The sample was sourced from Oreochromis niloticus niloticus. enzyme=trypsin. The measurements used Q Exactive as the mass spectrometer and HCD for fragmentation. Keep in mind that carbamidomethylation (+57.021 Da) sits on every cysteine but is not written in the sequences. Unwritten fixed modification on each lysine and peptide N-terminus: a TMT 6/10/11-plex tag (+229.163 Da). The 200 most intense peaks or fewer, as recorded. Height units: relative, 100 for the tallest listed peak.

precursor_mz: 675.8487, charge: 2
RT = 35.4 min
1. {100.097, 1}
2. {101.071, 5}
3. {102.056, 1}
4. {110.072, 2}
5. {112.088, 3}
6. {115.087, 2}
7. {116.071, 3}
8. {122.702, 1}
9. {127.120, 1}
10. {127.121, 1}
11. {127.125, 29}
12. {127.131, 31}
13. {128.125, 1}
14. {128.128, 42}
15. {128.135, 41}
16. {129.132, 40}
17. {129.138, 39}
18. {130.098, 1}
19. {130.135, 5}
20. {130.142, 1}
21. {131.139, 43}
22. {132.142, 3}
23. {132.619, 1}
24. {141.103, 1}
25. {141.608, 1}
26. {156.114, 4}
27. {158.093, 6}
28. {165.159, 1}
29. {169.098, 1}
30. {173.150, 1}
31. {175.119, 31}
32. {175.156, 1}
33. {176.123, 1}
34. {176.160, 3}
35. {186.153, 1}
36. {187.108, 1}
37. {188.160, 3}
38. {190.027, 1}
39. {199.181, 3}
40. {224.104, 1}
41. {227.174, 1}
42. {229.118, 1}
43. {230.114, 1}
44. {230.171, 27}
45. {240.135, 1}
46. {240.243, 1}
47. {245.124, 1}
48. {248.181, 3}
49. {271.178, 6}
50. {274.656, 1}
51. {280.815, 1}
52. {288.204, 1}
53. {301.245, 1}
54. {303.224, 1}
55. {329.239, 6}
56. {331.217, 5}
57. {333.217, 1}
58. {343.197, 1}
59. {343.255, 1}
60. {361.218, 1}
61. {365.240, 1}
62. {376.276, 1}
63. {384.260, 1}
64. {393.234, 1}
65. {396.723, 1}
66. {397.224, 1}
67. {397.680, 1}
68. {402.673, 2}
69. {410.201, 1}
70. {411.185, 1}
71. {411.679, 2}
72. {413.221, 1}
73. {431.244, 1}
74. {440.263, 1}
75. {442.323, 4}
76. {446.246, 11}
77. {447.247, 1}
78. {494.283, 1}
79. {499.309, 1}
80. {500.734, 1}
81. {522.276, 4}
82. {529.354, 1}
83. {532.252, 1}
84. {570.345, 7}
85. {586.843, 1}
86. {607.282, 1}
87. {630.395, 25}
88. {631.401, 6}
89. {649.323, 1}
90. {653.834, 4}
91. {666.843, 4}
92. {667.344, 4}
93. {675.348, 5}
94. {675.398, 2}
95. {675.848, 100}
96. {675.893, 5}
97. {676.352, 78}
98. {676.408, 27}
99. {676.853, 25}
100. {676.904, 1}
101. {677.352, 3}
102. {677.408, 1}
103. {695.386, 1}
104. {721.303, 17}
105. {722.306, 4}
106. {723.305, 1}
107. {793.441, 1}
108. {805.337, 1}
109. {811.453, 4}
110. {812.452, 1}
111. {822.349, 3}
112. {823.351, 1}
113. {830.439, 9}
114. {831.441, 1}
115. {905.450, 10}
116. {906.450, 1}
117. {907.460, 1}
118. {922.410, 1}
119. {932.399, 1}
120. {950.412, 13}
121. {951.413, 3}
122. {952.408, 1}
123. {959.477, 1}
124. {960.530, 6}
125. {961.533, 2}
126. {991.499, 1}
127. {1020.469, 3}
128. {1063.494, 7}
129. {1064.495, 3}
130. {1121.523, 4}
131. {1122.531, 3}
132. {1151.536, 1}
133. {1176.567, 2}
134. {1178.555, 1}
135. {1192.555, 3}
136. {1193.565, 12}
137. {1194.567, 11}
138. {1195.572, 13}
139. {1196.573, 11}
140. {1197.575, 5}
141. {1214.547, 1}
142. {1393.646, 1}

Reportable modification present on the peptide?
No modifications to list.

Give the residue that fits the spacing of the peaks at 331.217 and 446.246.
Taking the difference yields 115.029, in agreement with aspartate (D), residue mass 115.027.

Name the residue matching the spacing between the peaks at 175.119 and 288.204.
Between the peaks lies a gap of 113.085, matching leucine or isoleucine (L/I), for which the residue mass is 113.084.

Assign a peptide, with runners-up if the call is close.
TDCDTQLIR
Certainty: near certain, 99%

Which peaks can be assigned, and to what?
immonium Q 101.071 | immonium R-NH3 112.088 | reporter 127.120 | reporter 127.121 | reporter 127.125 | reporter 127.131 | reporter 128.125 | reporter 128.128 | reporter 128.135 | reporter 129.132 | reporter 129.138 | reporter 130.135 | reporter 130.142 | reporter 131.139 | reporter M+1 132.142 | y1-NH3 158.093 | y1 175.119 | y1 M+1 176.123 | internal LI-CO 199.181 | internal LI 227.174 | internal TQ 230.114 | whole tag 230.171 | y2-NH3 271.178 | y2 288.204 | a1 303.224 | b1 331.217 | internal TQL 343.197 | y3-NH3 384.260 | b2 446.246 | b2 M+1 447.247 | y4 529.354 | y5 630.395 | y5 M+1 631.401 | precursor-H2O++ 666.843 | precursor-H2O++ M+1 667.344 | precursor++ 675.848 | precursor++ M+1 676.352 | precursor++ M+2 676.853 | precursor++ M+3 677.352 | b4 721.303 | b4 M+1 722.306 | b4 M+2 723.305 | b5 822.349 | b5 M+1 823.351 | y7 905.450 | y7 M+1 906.450 | y7 M+2 907.460 | a6 922.410 | b6-H2O 932.399 | b6 950.412 | b6 M+1 951.413 | b6 M+2 952.408 | y8 1020.469 | b7 1063.494 | b7 M+1 1064.495 | b8 1176.567

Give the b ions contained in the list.
b1, b2, b4, b5, b6, b7 and b8.

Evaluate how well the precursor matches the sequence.
The calculated m/z comes out at 675.8479, for an error of +1.2 ppm.

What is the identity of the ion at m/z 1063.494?
The peak at m/z 1063.494 is assigned to b7, which represents the first 7 residues (TDCDTQL), charge 1+.